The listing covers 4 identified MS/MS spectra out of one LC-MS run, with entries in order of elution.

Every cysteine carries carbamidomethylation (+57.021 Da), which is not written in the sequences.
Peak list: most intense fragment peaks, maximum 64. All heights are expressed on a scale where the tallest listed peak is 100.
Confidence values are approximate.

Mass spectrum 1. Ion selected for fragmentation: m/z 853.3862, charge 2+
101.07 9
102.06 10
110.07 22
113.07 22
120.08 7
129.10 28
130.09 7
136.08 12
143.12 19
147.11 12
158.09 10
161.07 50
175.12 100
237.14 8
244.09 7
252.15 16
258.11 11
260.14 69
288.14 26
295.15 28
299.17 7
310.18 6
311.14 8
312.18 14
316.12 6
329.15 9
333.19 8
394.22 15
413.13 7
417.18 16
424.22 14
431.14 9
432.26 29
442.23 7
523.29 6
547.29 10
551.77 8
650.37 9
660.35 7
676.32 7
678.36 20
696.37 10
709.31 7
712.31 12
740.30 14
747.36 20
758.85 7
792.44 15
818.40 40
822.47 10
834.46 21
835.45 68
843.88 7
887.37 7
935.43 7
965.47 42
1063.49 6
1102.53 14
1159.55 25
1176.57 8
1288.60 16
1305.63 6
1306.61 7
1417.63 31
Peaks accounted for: 102.06 [imm. E], 110.07 [imm. H], 120.08 [imm. F], 158.09 [y1-NH3], 175.12 [y1], 316.12 [internal-EEG], 333.19 [y3], 432.26 [y4], 547.29 [y5], 551.77 [y10++], 676.32 [y6], 709.31 [y13++], 747.36 [y7], 758.85 [y14++], 818.40 [y8], 965.47 [y9], 1102.53 [y10], 1159.55 [y11], 1288.60 [y12], 1417.63 [y13]
Suggested sequence: [Acetyl]-M[Oxidation]VEEGHFAAEDVASR
Est. probability: 90%
Runners-up: -
Formula: C71H108N20O27S
Residues the ladder does not order: A13-S14

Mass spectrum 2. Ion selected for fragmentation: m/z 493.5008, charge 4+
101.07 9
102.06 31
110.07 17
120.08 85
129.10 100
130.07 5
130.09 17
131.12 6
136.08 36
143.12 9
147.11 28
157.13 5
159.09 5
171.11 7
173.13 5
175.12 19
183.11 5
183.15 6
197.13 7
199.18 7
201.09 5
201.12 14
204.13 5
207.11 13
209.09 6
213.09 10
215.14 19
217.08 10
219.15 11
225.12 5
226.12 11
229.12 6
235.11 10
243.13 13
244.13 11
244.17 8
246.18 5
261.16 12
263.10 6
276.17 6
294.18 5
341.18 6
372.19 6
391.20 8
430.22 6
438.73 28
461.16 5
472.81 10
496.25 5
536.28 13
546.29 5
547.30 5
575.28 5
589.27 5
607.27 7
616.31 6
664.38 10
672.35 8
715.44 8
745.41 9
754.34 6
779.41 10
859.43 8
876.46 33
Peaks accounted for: 101.07 [imm. Q], 102.06 [imm. E], 120.08 [imm. F], 129.10 [y1-H2O], 130.09 [y1-NH3], 147.11 [y1], 219.15 [a2], 244.13 [y2-NH3], 261.16 [y2], 341.18 [internal-PDK], 372.19 [y3-NH3], 391.20 [internal-FKD], 430.22 [y7-NH3++], 438.73 [y7++], 536.28 [y4], 616.31 [internal-PDKFQ], 664.38 [y5], 779.41 [y6], 859.43 [y7-NH3], 876.46 [y7]
Suggested sequence: VFKDFSELEPDKFQNK
Est. probability: 90%
Runners-up: -
Formula: C91H135N21O28
Residues the ladder does not order: V1-E9, F13-Q14

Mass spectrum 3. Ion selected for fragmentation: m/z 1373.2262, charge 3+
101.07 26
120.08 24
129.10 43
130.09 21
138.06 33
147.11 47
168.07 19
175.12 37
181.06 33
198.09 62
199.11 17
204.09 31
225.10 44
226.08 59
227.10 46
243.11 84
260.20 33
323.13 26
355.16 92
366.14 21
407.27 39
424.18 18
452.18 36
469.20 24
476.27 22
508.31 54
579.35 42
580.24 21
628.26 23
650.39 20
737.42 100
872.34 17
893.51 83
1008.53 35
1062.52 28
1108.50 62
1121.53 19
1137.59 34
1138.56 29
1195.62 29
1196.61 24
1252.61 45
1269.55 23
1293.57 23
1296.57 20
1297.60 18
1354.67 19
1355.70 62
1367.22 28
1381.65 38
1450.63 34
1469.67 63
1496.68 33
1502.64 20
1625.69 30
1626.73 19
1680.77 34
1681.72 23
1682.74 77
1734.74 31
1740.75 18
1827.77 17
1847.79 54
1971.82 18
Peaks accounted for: 101.07 [a1], 120.08 [imm. F], 129.10 [y1-H2O], 130.09 [y1-NH3], 147.11 [y1], 199.11 [internal-PE-CO], 225.10 [b2-H2O], 226.08 [b2-NH3], 227.10 [internal-PE], 243.11 [b2], 260.20 [y2], 323.13 [b3-NH3], 355.16 [internal-PEQ], 407.27 [y3], 452.18 [b4-NH3], 469.20 [b4], 508.31 [y4], 579.35 [y5], 580.24 [b5-NH3], 628.26 [internal-PEQSAD], 650.39 [y6], 737.42 [y7], 893.51 [y9], 1008.53 [y10], 1137.59 [y11], 1252.61 [y12], 1367.22 [p-NH3+++], 1381.65 [y13], 1496.68 [y14], 1740.75 [y16], 1827.77 [y17], 1971.82 [y19]
Suggested sequence: QNPEQSADEDAEKNEEDSEGSSDEDEDEDGVSAATFLK via the M+1 peak
Est. probability: 85%
Runners-up: something else (confidence 15%)
Formula: C163H246N44O81
Residues the ladder does not order: Q1-N2, P3-E4, Q5-E19, G20-S21, D23-E24, G30-V31

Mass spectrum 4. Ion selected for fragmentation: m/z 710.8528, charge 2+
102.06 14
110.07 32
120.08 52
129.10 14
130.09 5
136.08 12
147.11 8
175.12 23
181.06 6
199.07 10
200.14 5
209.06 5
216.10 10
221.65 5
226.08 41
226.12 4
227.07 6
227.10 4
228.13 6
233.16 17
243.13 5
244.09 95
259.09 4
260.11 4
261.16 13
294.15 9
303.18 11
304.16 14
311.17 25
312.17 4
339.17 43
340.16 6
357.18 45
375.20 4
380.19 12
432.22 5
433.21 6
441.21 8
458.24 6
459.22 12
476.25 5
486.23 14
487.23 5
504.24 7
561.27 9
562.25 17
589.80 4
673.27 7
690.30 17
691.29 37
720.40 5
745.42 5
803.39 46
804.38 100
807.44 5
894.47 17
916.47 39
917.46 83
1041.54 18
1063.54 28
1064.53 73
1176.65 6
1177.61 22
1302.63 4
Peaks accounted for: 102.06 [a1], 120.08 [imm. F], 175.12 [y1], 200.14 [internal-NL-CO], 216.10 [a2], 226.08 [b2-H2O], 227.07 [b2-NH3], 228.13 [internal-NL], 233.16 [internal-LF-CO], 243.13 [internal-LE], 244.09 [b2], 259.09 [internal-EE], 261.16 [internal-LF], 304.16 [y2], 339.17 [b3-H2O], 357.18 [b3], 375.20 [internal-NLF], 433.21 [y3], 476.25 [a4], 486.23 [b4-H2O], 487.23 [b4-NH3], 504.24 [b4], 562.25 [y4], 673.27 [y5-H2O], 691.29 [y5], 804.38 [y6], 917.46 [y7], 1064.53 [y8], 1177.61 [y9]
Suggested sequence: ENLFILEEEQ[Deamidated]R
Est. probability: 99%
Runners-up: -
Formula: C62H97N15O23
Residues the ladder does not order: E1-N2

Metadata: Organism: Homo sapiens. Sample details: material: liver tissue; method: LC-MS/MS, Q Exactive HF. The protein sample was treated with trypsin for digestion. Which fragmentation method? HCD.